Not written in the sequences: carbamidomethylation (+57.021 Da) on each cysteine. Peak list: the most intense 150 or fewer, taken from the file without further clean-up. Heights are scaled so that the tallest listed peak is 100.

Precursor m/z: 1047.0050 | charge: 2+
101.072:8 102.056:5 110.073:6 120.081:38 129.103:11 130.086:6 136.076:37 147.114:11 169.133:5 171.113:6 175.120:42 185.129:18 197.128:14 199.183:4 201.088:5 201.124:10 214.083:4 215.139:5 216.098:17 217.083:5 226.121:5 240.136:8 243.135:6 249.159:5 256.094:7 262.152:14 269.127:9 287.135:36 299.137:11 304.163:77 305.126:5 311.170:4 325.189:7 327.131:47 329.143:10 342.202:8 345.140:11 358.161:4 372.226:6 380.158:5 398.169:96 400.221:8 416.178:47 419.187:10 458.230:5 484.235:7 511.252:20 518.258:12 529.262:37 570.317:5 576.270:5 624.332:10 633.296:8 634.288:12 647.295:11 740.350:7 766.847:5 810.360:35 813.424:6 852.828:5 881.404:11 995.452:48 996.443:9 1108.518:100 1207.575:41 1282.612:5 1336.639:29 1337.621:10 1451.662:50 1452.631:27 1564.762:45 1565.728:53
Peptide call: ESGAAILDEVLNAYEVDER [0.99]
Modified residues: none
Precursor mass error: -0.3 ppm
Matched intensity: 69%
Cleavages seen: 16 of 18
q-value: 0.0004
Taxon: Trypanosoma brucei
Measured neutral mass: 2091.995 Da
Explained peaks: 1108.518 (y_9), 398.169 (b_5-H2O), 304.163 (y_2), 1451.662 (y_12), 995.452 (y_8), 416.178 (b_5), 327.131 (b_4-H2O), 1564.762 (y_13), 175.120 (y_1), 1207.575 (y_10), 136.076 (immonium Y), 529.262 (b_6), 287.135 (y_2-NH3), 810.360 (y_6), 1336.639 (y_11), 511.252 (b_6-H2O), 185.129 (int. AI), 216.098 (int. SGA), 518.258 (y_4), 881.404 (y_7), 345.140 (b_4), 647.295 (y_5), 419.187 (y_3), 624.332 (b_7-H2O), 342.202 (int. ILD), 256.094 (b_3-H2O), 102.056 (a_1), 217.083 (b_2), 358.161 (int. LDE)

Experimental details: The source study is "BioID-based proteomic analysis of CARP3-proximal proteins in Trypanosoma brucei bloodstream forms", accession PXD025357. organism=Trypanosoma brucei. Protease for the digest: trypsin. Mass spectrometer: Q Exactive. These are deconvoluted peaks, so an ion of higher charge, the precursor included, can appear at its 1+ m/z.